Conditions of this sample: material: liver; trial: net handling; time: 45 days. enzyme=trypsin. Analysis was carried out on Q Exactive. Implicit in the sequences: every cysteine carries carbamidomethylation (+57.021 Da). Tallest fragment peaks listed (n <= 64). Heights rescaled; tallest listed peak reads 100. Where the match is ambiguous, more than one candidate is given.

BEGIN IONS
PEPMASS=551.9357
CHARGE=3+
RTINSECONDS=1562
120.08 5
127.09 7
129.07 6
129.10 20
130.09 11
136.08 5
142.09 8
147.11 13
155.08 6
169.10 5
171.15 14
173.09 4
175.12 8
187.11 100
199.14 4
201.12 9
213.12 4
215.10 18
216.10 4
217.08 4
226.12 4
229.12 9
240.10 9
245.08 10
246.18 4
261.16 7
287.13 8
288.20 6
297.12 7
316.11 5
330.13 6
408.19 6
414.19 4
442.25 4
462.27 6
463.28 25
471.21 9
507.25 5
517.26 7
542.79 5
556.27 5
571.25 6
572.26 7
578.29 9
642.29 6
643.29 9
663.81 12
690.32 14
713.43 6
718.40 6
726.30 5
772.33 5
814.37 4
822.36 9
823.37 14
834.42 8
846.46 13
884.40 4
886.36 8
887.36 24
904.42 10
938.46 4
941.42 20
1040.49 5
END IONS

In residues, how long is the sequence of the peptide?
It contains 18 residues.

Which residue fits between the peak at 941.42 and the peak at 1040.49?
Spacing 99.07 -> valine (V), residue mass 99.07.

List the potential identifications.
IDVSGAAVGGHGGSQGER
P(correct): 99%
Competing matches: none found

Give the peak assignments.
m/z 175.12: y(1)
m/z 201.12: a(2)
m/z 229.12: b(2)
m/z 287.13: y(2)-17
m/z 414.19: y(8)^2
m/z 471.21: y(10)^2
m/z 556.27: y(12)^2
m/z 663.81: y(15)^2
m/z 690.32: y(7)
m/z 884.40: y(9)
m/z 941.42: y(10)
m/z 1040.49: y(11)
Likely also present: DVDEAYM(+15.99)NK, 2+, precursor 550.73. Ions: y(1) 147.11, b(2) 215.10, y(2) 261.16, b(3) 330.13, y(3) 408.19, y(4) 571.25, y(5) 642.29, y(7) 886.36